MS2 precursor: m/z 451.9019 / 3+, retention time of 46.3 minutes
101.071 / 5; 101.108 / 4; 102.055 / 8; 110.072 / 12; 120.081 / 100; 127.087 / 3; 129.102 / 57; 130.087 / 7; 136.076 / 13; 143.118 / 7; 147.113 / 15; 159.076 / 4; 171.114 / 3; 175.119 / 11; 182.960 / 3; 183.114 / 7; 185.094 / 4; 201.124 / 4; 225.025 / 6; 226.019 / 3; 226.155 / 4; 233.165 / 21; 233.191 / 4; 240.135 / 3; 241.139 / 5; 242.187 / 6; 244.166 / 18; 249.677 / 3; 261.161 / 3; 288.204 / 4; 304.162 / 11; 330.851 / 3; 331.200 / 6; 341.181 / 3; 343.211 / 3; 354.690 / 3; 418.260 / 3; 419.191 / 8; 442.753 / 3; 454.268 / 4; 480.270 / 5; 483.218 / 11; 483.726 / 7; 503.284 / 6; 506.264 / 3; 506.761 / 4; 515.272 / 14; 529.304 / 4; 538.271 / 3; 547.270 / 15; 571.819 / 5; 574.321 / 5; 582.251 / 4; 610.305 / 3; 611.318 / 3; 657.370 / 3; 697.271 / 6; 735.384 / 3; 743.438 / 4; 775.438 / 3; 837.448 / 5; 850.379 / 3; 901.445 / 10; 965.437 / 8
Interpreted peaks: y1 at 147.113, y2 at 244.166, y3 at 331.200, y5 at 503.284, y6 at 574.321, y9 at 965.437, y9^2 at 483.218, y10^2 at 547.270, b2 at 261.161, y1-H2O at 129.102, y1-NH3 at 130.087, y2-H2O at 226.155, y8-H2O at 850.379, y9-CH4SO at 901.445, y10-CH4SO^2 at 515.272, y10-H2O^2 at 538.271, a2 at 233.165, internal-AS at 159.076, internal-SP at 185.094, internal-LK at 242.187, K immonium at 101.108, F immonium at 120.081
Plausible peptides:
1. FLKPM[Oxidation]M[Oxidation]ATASPK (confidence 99%)
Elemental formula: C60H100N14O17S2
Theoretical neutral mass: 1352.6832 Da
Bond coverage: 7 of 11
Organism: Saccharomyces cerevisiae
Precursor neutral mass: 1352.684 Da
Order taken from the database: F1-L2, P4-M6, T8-A9

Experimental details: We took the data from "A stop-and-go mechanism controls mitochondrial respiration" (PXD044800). The sample derives from Saccharomyces cerevisiae. Sample details: material: mitochondria. The sample was digested using trypsin. What were the spectra measured on? Orbitrap Exploris 480.